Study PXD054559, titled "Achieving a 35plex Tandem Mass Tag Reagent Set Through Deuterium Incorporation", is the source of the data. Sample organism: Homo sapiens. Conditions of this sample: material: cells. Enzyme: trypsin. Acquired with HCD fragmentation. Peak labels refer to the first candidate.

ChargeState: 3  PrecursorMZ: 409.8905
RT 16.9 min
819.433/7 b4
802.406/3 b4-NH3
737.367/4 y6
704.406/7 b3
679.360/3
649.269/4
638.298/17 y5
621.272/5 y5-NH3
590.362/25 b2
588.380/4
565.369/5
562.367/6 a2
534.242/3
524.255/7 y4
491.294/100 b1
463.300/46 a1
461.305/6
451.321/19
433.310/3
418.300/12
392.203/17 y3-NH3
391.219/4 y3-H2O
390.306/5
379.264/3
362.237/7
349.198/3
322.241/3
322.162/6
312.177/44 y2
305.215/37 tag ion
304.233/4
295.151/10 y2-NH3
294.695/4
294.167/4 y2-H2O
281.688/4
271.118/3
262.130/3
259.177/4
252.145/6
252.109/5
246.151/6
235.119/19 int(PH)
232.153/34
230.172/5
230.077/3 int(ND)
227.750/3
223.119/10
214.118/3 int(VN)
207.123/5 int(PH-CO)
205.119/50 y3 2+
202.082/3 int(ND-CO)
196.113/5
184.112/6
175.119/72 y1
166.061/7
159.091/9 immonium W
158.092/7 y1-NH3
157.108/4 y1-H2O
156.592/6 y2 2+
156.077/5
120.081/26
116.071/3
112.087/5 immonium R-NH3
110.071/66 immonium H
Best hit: (tmtpro)-WVNDPHR - high
Mods: a TMTpro tag on the N-terminus
Elemental formula: C49[13C]7H83N15[15N]2O14
Monoisotopic mass: 1226.6481 Da
Explained intensity: 72%
Cleavages seen: 6 of 6
Observed mass: 1226.650 Da
Residues the ladder does not order: none